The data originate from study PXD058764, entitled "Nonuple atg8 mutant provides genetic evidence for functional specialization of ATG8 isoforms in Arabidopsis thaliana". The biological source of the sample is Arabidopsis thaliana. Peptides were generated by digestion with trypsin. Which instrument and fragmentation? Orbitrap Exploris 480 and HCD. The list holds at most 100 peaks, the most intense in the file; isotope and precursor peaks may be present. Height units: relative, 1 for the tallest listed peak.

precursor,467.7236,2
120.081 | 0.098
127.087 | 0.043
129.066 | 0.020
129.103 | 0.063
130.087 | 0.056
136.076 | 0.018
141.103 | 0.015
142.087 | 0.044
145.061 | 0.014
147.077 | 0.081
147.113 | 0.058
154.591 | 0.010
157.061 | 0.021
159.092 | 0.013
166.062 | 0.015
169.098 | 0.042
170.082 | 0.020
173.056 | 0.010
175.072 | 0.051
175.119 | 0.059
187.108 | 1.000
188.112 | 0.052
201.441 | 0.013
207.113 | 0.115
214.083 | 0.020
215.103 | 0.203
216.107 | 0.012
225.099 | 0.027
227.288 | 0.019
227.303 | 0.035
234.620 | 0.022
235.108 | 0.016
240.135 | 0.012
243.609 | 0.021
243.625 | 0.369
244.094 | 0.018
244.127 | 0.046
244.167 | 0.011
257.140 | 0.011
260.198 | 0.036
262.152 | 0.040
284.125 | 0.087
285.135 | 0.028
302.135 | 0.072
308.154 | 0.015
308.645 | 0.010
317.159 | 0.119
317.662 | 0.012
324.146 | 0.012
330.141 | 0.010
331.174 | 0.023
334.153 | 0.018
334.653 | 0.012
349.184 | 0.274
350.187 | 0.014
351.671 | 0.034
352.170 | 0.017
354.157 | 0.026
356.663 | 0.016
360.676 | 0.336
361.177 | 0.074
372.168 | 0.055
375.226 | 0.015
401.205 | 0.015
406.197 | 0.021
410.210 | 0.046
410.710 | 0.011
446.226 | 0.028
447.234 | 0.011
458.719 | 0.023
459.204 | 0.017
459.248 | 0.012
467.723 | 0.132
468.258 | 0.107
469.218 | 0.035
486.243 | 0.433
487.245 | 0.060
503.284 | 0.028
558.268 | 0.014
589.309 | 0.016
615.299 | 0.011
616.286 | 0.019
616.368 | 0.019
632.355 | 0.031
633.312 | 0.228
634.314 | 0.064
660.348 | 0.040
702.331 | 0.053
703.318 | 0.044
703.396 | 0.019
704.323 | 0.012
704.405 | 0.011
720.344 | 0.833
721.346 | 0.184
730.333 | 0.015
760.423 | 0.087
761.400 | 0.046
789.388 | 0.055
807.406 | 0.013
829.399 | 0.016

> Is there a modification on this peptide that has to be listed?
None.

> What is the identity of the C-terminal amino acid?
Arginine (R).

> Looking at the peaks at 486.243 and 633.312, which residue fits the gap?
Difference 147.069, in line with phenylalanine (F) (residue mass 147.068).

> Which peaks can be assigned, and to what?
  175.119 y1
  262.152 y2
  349.184 y3
  486.243 y4
  243.625 y4^2
  633.312 y5
  317.159 y5^2
  720.344 y6
  360.676 y6^2
  410.210 y7^2
  215.103 b2
  302.135 b3
  331.174 y3-18
  234.620 y4-18^2
  235.108 y4-17^2
  615.299 y5-18
  616.286 y5-17
  308.154 y5-18^2
  308.645 y5-17^2
  702.331 y6-18
  703.318 y6-17
  351.671 y6-18^2
  401.205 y7-18^2
  284.125 b3-18
  187.108 a2
  458.719 precursor-18^2
  467.723 precursor^2
  147.077 int. SS-28
  157.061 int. SS-18
  175.072 int. SS
  225.099 int. HS
  257.140 int. FH-28
  285.135 int. FH
  354.157 int. SFH-18
  372.168 int. SFH
  120.081 F immonium
  188.112 a2 isotope
  216.107 b2 isotope
  244.127 y4^2 isotope
  317.662 y5^2 isotope
  350.187 y3 isotope
  352.170 y6-18^2 isotope
  361.177 y6^2 isotope
  410.710 y7^2 isotope
  487.245 y4 isotope
  634.314 y5 isotope
  704.323 y6-17 isotope
  721.346 y6 isotope

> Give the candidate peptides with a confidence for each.
DVSFHSSR (0.99)

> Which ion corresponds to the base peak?
The peak at m/z 187.108 is assigned to a2, which represents the first 2 residues (DV), charge 1+, minus CO.

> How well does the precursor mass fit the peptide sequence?
Theoretical m/z 467.7225; mass error +2.4 ppm.